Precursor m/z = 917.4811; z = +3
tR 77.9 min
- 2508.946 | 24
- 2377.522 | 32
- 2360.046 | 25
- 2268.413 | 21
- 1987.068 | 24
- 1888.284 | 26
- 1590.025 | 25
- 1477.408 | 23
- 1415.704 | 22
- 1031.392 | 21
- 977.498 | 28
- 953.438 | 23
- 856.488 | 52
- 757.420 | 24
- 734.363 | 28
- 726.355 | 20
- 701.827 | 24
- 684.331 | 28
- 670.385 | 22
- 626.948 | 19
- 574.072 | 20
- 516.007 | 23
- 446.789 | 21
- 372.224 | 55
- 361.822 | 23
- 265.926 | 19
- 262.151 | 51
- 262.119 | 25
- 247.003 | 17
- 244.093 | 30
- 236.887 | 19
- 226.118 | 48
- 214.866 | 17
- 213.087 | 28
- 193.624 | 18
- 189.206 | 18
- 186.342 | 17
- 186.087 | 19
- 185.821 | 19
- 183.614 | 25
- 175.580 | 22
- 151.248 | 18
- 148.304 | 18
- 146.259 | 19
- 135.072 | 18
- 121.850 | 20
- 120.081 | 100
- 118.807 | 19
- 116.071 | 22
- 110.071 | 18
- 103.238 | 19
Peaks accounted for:
372.224 y3
670.385 y6
757.420 y7
856.488 y8
977.498 b8
684.331 b11(2+)
120.081 immonium F
Putative peptide: RFGQNFLNDQFVIDSIVSAINPQK, 0.90
Modifications: none
Matched intensity: 23%
Cleavages seen: 6 of 23
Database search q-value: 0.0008
Protein match: Ribosomal RNA small subunit methyltransferase A (rsmA, Q8XA14)
Observed mass: 2749.421 Da
Order not shown by the fragments: R1-N8, D9-F11, V12-I16, A19-N21, P22-K24

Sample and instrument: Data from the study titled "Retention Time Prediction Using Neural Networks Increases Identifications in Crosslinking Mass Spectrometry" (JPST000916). Species of origin: Escherichia coli. The study develops a neural network (xiRT) to predict chromatographic retention times of crosslinked peptides and uses them to rescore crosslink identifications. Data come from a DSS-crosslinked E. coli lysate separated by SEC, SCX, hSAX and reversed-phase chromatography, and from a crosslinked Fanconi anaemia monoubiquitin ligase complex separated by SCX and reversed phase. The sample: strain: K-12 BW25113; material: cell lysate (soluble high molecular weight proteome); treatment: crosslinked with disuccinimidyl suberate; extract: SEC fractions pooled, SCX and hSAX fractionation; fraction: SCX 18, hSAX 10. The digest was prepared with trypsin. The mass spectrometer used for acquisition was Q Exactive.